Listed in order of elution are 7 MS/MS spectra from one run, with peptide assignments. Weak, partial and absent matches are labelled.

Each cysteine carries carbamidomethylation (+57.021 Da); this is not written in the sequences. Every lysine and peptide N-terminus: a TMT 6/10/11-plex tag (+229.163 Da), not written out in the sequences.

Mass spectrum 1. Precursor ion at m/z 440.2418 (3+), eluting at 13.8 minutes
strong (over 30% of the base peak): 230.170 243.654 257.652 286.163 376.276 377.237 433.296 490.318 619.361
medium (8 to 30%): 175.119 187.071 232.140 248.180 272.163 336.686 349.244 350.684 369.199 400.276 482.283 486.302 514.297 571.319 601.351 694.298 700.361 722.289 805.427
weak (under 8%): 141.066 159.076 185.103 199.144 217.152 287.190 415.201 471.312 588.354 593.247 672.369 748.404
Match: FHGEEGGK
Chance of being right: 0.99
Mass error: -3.6 ppm
Matched intensity: 69%
Fragment annotation: 376.276: y1, 433.296: y2, 217.152: y2++, 490.318: y3, 619.361: y4, 748.404: y5, 805.427: y6, 377.237: b1, 514.297: b2, 257.652: b2++, 571.319: b3, 286.163: b3++, 700.361: b4, 350.684: b4++, 415.201: b5++, 601.351: y4-H2O, 349.244: a1, 486.302: a2, 672.369: a4, 159.076: int GE-CO, 187.071: int GE, 230.170: cleaved tag

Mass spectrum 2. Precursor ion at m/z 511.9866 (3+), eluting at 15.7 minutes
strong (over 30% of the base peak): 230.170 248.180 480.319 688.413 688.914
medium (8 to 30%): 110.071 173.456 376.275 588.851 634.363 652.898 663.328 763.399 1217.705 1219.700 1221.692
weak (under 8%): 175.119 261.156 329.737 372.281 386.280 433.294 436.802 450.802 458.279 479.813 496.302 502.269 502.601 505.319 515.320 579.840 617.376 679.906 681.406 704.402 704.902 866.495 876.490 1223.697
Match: AKIEEEK
Chance of being right: 0.65
Other candidates: KALEEEK, 0.25
The fragments do not clearly separate these candidates.
Fragment annotation (top candidate): 376.275: y1, 505.319: y2, 634.363: y3, 763.399: y4, 876.490: y5, 617.376: y6++, 329.737: b2++, 386.280: b3++, 450.802: b4++, 515.320: b5++, 579.840: b6++, 230.170: cleaved tag

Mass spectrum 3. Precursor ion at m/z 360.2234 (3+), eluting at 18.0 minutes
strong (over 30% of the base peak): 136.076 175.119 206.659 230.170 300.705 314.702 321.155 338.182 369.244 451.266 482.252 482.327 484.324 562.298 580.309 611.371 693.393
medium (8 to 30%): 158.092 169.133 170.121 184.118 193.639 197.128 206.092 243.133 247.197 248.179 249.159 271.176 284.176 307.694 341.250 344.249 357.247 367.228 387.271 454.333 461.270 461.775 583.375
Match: HDIPVLR
Chance of being right: 0.99
Mass error: -1.3 ppm
Matched intensity: 25%
Fragment annotation: 175.119: y1, 387.271: y3, 484.324: y4, 367.228: b1, 184.118: b1++, 482.252: b2, 158.092: y1-NH3, 271.176: y2-NH3, 230.170: cleaved tag

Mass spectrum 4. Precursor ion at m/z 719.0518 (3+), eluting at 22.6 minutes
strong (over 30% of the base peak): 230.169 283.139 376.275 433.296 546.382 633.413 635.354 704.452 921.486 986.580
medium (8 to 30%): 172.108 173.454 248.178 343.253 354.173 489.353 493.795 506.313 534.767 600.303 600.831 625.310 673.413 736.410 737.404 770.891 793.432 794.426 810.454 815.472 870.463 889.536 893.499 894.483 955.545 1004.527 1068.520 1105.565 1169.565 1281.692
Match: LYETGQM(ox)TPGQASLGK
Chance of being right: 0.99
Mass error: -2.8 ppm
Matched intensity: 75%
Fragment annotation: 376.275: y1, 433.296: y2, 546.382: y3, 633.413: y4, 704.452: y5, 889.536: y7, 986.580: y8, 493.795: y8++, 343.253: b1, 506.313: b2, 635.354: b3, 736.410: b4, 793.432: b5, 921.486: b6, 1068.520: b7, 1169.565: b8, 815.472: y6-NH3, 1004.527: b7-CH4SO, 1105.565: b8-CH4SO, 283.139: int PGQ, 230.169: cleaved tag

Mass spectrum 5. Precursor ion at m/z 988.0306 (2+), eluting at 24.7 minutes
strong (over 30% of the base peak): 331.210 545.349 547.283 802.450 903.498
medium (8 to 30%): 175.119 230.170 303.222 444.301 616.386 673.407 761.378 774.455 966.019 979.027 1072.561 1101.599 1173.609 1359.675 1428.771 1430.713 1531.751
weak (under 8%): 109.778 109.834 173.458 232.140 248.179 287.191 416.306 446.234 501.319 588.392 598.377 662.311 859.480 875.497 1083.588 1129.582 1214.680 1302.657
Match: TLTAGETPTIVDTDVGR
Chance of being right: 0.99
Mass error: -0.3 ppm
Matched intensity: 89%
Fragment annotation: 175.119: y1, 232.140: y2, 331.210: y3, 446.234: y4, 547.283: y5, 662.311: y6, 761.378: y7, 1072.561: y10, 1173.609: y11, 1302.657: y12, 1359.675: y13, 1430.713: y14, 1531.751: y15, 444.301: b2, 545.349: b3, 616.386: b4, 673.407: b5, 802.450: b6, 903.498: b7, 1101.599: b9, 1214.680: b10, 1428.771: b12, 598.377: b4-H2O, 1083.588: b9-H2O, 303.222: a1, 416.306: a2, 588.392: a4, 774.455: a6, 875.497: a7, 979.027: precursor-H2O++, 230.170: cleaved tag

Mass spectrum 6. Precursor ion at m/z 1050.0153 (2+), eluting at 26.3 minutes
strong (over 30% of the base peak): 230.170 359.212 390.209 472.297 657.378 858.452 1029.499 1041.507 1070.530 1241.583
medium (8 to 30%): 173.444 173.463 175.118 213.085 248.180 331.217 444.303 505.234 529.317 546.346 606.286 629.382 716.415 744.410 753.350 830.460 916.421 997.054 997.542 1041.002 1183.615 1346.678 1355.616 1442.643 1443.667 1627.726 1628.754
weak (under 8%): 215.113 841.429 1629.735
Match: EIGQSNPDIYFTDSAGR
Chance of being right: 0.99
Mass error: -0.5 ppm
Matched intensity: 90%
Fragment annotation: 175.118: y1, 390.209: y4, 505.234: y5, 606.286: y6, 753.350: y7, 916.421: y8, 1029.499: y9, 1241.583: y11, 1355.616: y12, 1442.643: y13, 1627.726: y15, 359.212: b1, 472.297: b2, 529.317: b3, 657.378: b4, 744.410: b5, 858.452: b6, 1070.530: b8, 1183.615: b9, 1346.678: b10, 215.113: y2-NH3, 841.429: b6-NH3, 331.217: a1, 444.303: a2, 629.382: a4, 716.415: a5, 830.460: a6, 1041.002: precursor-H2O++, 1041.507: precursor-NH3++, 213.085: int PD, 230.170: cleaved tag

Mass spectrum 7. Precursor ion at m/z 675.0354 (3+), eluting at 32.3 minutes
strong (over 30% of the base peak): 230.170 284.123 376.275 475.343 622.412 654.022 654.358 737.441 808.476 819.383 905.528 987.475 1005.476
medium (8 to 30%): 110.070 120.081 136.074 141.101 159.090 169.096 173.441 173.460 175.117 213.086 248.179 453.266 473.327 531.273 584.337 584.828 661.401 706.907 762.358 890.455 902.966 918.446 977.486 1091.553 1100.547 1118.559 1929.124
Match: WDSGSGVSLPADFVK
Chance of being right: 0.99
Mass error: +0.8 ppm
Matched intensity: 71%
Fragment annotation: 376.275: y1, 475.343: y2, 622.412: y3, 737.441: y4, 808.476: y5, 905.528: y6, 453.266: y6++, 531.273: b2, 762.358: b5, 819.383: b6, 918.446: b7, 1005.476: b8, 1118.559: b9, 987.475: b8-H2O, 1100.547: b9-H2O, 890.455: a7, 977.486: a8, 141.101: int PA-CO, 169.096: int PA, 284.123: int PAD, 120.081: Imm-F, 159.090: Imm-W, 230.170: cleaved tag

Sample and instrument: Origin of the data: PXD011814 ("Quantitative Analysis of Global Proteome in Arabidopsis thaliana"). The analysed material came from Arabidopsis thaliana. Conditions of this sample: material: seedling. The proteins underwent trypsin digestion. Which instrument and fragmentation? Q Exactive and HCD.